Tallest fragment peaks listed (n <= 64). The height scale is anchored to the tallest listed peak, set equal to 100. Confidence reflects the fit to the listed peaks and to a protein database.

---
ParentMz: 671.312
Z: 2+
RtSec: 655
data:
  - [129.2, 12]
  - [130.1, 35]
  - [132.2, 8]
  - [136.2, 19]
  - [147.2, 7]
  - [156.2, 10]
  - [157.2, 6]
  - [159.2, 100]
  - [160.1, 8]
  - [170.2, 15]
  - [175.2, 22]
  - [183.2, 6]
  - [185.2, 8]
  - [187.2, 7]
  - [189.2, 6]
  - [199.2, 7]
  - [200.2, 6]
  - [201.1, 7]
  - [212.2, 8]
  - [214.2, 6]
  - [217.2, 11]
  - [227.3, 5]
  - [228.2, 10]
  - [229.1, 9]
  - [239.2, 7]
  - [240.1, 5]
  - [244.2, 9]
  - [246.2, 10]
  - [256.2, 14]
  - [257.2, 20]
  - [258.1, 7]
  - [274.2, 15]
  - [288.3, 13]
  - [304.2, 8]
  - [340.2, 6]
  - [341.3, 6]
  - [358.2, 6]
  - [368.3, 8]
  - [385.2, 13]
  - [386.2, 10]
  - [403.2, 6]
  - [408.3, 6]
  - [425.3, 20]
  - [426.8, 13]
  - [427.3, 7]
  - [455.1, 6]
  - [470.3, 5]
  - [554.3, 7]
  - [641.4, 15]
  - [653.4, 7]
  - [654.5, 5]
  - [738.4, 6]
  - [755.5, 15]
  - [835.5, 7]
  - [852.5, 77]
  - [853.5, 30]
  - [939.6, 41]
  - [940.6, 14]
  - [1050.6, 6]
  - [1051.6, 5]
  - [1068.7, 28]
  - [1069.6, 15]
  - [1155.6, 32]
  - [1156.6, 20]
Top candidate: WSESPNSEHIR [near certain, 99%]
Elemental formula: C57H84N18O20; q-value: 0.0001; From protein: Staphylococcal nuclease domain-containing protein 1 (LOC552259, A0A7M7R8D2); Location: 153-163; Species: Apis mellifera; Observed mass: 1340.609 Da; Order not fixed by the main ion series: none
Fragment ions:
175.2 y1
246.2 a2
256.2 b2-H2O
257.2 b2-NH3
274.2 b2
288.3 y2
385.2 b3-H2O
403.2 b3
408.3 y3-NH3
425.3 y3
426.8 y7++
470.3 y8++
554.3 y4
641.4 y5
738.4 y6-NH3
755.5 y6
835.5 y7-NH3
852.5 y7
853.5 y7 isotope
939.6 y8
940.6 y8 isotope
1050.6 y9-H2O
1068.7 y9
1069.6 y9 isotope
1155.6 y10
1156.6 y10 isotope

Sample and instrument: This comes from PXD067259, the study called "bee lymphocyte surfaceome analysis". Derived from Apis mellifera. Sample details: material: hemocytes; extract: cell-surface tryptic shaving peptides. Peptides were generated by digestion with trypsin. Instrument: Orbitrap Exploris 240 (fragmentation by HCD). The fragment scans are low resolution (about ±0.5 m/z).